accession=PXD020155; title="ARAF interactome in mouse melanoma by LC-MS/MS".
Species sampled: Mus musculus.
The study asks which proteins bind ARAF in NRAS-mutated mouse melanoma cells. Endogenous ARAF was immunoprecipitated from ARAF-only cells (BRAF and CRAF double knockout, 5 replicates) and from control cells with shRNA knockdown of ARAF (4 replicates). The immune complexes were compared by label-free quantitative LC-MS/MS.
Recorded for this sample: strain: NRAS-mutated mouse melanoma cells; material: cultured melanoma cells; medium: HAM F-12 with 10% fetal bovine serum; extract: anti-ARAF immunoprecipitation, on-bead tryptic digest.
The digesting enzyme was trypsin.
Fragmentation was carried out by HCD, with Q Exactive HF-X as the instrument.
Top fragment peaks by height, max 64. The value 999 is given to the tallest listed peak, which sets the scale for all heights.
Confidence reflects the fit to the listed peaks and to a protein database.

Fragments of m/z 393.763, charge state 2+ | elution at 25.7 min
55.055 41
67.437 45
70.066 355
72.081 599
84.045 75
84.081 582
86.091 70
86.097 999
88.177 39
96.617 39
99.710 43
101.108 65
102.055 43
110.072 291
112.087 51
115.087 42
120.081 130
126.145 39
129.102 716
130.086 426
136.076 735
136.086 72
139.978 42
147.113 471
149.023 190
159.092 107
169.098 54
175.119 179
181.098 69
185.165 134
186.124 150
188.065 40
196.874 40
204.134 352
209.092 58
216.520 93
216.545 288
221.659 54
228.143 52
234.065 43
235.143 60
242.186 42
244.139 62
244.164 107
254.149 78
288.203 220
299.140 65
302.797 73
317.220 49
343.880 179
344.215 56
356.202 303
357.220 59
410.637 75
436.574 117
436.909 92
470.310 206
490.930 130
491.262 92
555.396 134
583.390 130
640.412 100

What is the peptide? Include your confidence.
SRILLGK
Chance of being right: 0.95

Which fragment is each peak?
* 84.081 = K-NH3 immonium
* 86.097 = L/I immonium
* 101.108 = K immonium
* 112.087 = R-NH3 immonium
* 129.102 = y1-H2O
* 130.086 = y1-NH3
* 147.113 = y1
* 186.124 = y2-H2O
* 204.134 = y2
* 244.139 = b2
* 317.220 = y3
* 357.220 = b3
* 470.310 = b4
* 555.396 = a5
* 583.390 = b5
* 640.412 = b6